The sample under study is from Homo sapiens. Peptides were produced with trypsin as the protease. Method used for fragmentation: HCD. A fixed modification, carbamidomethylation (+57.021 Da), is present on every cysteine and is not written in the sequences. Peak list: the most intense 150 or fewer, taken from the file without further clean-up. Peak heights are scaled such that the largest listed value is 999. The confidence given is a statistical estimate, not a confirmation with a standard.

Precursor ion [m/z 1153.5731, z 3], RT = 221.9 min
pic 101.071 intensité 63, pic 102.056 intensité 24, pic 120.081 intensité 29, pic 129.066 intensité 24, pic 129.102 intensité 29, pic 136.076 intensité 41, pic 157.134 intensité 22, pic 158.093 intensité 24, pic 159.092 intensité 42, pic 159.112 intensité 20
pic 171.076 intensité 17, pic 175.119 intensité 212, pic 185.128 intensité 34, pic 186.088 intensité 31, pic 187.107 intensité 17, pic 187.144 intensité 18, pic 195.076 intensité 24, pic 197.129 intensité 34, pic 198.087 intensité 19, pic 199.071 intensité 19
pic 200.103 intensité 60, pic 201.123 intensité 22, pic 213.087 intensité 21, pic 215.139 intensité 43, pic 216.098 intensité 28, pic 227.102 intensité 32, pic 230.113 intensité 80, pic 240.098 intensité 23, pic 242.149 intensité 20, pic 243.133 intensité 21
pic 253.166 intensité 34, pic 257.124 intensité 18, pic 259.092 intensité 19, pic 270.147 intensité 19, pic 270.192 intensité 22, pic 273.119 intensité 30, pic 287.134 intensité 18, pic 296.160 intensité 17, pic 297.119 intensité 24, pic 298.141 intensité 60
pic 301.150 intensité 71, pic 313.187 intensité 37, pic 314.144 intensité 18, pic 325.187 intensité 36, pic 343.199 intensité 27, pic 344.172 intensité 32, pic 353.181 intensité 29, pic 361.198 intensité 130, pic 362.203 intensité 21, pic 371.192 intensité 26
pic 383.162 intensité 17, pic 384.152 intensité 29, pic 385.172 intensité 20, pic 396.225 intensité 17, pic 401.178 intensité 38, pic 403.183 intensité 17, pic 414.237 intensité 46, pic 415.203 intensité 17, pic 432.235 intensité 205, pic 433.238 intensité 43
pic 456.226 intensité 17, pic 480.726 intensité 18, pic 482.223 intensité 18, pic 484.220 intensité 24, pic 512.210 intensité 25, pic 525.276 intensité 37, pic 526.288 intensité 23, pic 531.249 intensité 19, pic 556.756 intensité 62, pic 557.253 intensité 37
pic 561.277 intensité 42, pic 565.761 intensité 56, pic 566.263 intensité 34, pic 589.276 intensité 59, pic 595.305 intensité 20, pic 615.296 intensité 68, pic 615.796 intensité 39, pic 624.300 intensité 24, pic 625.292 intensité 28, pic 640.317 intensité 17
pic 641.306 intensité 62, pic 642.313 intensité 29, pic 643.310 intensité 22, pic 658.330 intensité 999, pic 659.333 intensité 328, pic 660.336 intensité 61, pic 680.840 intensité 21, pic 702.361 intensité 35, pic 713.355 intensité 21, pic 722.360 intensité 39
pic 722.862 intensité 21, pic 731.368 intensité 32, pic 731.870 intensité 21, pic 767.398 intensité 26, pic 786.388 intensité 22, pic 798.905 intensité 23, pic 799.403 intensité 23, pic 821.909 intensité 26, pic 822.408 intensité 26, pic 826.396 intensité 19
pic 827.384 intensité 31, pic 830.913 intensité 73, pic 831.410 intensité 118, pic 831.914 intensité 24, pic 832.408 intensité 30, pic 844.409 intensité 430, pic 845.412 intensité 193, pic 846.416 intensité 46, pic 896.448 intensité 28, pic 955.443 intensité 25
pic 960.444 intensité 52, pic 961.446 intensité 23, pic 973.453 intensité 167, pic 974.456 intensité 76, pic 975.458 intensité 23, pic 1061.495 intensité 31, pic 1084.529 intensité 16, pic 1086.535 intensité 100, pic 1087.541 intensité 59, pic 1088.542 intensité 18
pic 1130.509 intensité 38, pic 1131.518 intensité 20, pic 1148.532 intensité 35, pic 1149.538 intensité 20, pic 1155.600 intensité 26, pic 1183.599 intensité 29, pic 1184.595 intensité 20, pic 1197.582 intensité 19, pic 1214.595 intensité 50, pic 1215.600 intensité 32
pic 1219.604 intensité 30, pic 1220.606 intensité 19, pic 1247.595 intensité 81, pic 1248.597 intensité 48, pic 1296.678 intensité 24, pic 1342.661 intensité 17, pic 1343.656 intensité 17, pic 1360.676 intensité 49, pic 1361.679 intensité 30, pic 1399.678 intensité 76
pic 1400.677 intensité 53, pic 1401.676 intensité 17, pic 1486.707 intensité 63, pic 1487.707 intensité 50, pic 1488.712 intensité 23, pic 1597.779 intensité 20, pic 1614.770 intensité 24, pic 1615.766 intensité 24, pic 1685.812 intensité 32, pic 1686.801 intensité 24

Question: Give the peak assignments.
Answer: 175.119 y1+, 361.198 y2+, 432.235 y3+, 561.277 y4+, 658.330 y5+, 844.409 y6+, 973.453 y7+, 1086.535 y8+, 1214.595 y9+, 1342.661 y10+, 1399.678 y11+, 1486.707 y12+, 1614.770 y13+, 1685.812 y14+, 270.192 b2+, 589.276 b5+, 702.361 b6+, 831.410 b7+, 960.444 b8+, 480.726 b8++, 1061.495 b9+, 531.249 b9++, 1148.532 b10+, 1247.595 b11+, 624.300 b11++, 1360.676 b12+, 680.840 b12++, 731.368 b13++, 830.913 b15++, 158.093 y1-NH3+, 344.172 y2-NH3+, 640.317 y5-H2O+, 641.306 y5-NH3+, 826.396 y6-H2O+, 827.384 y6-NH3+, 955.443 y7-H2O+, 253.166 b2-NH3+, 525.276 b5-CH4SO+, 896.448 b8-CH4SO+, 1084.529 b10-CH4SO+, 1130.509 b10-H2O+, 565.761 b10-H2O++, 1183.599 b11-CH4SO+, 615.296 b11-H2O++, 1296.678 b12-CH4SO+, 722.360 b13-H2O++, 786.388 b14-H2O++, 821.909 b15-H2O++, 1219.604 a11+, 157.134 internal AL-CO, 159.112 internal SV-CO, 185.128 internal AL, 186.088 internal GQ, 187.107 internal SV, 187.144 internal LT-CO, 197.129 internal LT-H2O, 198.087 internal QS-H2O, 200.103 internal QA, 215.139 internal LT, 216.098 internal QS, 227.102 internal PE, 230.113 internal TQ, 242.149 internal QL, 243.133 internal LE, 257.124 internal QQ, 259.092 internal EE, 273.119 internal QSG, 287.134 internal AQS, 298.141 internal PEA, 301.150 internal TQA, 313.187 internal QAL, 314.144 internal GQQ, 325.187 internal LTQ-H2O, 343.199 internal LTQ, 353.181 internal QLE-H2O, 371.192 internal QLE, 401.178 internal QSGQ, 414.237 internal LTQA, 484.220 internal WPEA, 101.071 Imm-Q, 102.056 Imm-E, 159.092 Imm-W, 362.203 y2+ M+1, 433.238 y3+ M+1, 566.263 b10-H2O++ M+1, 615.796 b11-H2O++ M+1, 642.313 y5-NH3+ M+1, 643.310 y5-NH3+ M+2, 659.333 y5+ M+1, 660.336 y5+ M+2, 722.862 b13-H2O++ M+1, 731.870 b13++ M+1, 822.408 b15-H2O++ M+1, 832.408 b7+ M+1, 845.412 y6+ M+1, 846.416 y6+ M+2, 961.446 b8+ M+1, 974.456 y7+ M+1, 975.458 y7+ M+2, 1087.541 y8+ M+1, 1088.542 y8+ M+2, 1131.518 b10-H2O+ M+1, 1149.538 b10+ M+1, 1184.595 b11-CH4SO+ M+1, 1215.600 y9+ M+1, 1220.606 a11+ M+1, 1248.597 b11+ M+1, 1343.656 y10+ M+1, 1361.679 b12+ M+1, 1400.677 y11+ M+1, 1401.676 y11+ M+2, 1487.707 y12+ M+1, 1488.712 y12+ M+2, 1615.766 y13+ M+1, 1686.801 y14+ M+1

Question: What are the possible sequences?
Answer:
1) LRGM(+15.99)DLEETSVLTQALAQSGQQLEWPEAWR (99%)